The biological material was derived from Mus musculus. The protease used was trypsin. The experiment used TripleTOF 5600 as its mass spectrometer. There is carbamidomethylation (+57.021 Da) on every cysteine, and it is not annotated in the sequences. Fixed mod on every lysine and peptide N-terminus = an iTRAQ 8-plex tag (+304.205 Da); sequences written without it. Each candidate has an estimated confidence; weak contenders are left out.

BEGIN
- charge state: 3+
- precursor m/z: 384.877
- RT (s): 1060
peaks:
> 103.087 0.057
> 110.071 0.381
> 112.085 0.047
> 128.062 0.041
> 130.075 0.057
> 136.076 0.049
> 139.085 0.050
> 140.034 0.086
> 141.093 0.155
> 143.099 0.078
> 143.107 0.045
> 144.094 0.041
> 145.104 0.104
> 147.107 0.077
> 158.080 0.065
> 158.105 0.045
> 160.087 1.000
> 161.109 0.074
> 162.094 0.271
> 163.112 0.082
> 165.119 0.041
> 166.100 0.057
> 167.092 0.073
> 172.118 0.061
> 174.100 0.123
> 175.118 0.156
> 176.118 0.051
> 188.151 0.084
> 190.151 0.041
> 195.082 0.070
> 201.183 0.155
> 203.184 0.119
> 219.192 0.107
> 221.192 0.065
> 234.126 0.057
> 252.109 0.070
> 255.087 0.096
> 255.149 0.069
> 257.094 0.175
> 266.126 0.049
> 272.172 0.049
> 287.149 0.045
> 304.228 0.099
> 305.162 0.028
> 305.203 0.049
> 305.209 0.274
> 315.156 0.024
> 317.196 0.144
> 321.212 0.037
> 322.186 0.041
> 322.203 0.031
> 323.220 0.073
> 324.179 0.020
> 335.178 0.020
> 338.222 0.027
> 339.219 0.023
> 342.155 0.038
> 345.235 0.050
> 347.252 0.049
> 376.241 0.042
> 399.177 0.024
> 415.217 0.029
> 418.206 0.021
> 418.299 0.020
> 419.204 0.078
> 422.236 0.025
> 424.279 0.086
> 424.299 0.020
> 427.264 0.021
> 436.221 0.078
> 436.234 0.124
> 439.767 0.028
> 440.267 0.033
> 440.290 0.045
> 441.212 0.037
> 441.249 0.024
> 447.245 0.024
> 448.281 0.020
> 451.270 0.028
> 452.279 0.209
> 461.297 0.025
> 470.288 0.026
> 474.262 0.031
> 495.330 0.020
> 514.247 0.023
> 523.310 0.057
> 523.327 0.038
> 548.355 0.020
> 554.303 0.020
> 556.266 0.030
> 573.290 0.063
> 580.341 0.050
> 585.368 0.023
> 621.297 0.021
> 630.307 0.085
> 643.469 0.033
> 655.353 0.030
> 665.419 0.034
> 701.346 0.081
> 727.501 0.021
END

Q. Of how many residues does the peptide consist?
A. 7 residues in total.

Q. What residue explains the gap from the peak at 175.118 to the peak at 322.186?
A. A gap of 147.068 fits phenylalanine (F), residue mass 147.068.

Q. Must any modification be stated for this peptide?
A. Modifications to report: none.

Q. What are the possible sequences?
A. FAGHNFR
ID confidence: secure, 99%

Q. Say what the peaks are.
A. 110.07: immonium H | 175.12: y1 | 266.13: internal-AGH | 287.15: y4^2 | 305.16: y2-NH3 | 322.19: y2 | 399.18: internal-HNF | 419.20: y3-NH3 | 424.28: a1 | 436.23: y3 | 452.28: b1 | 495.33: a2 | 523.31: b2 | 556.27: y4-NH3 | 573.29: y4 | 580.34: b3 | 630.31: y5 | 701.35: y6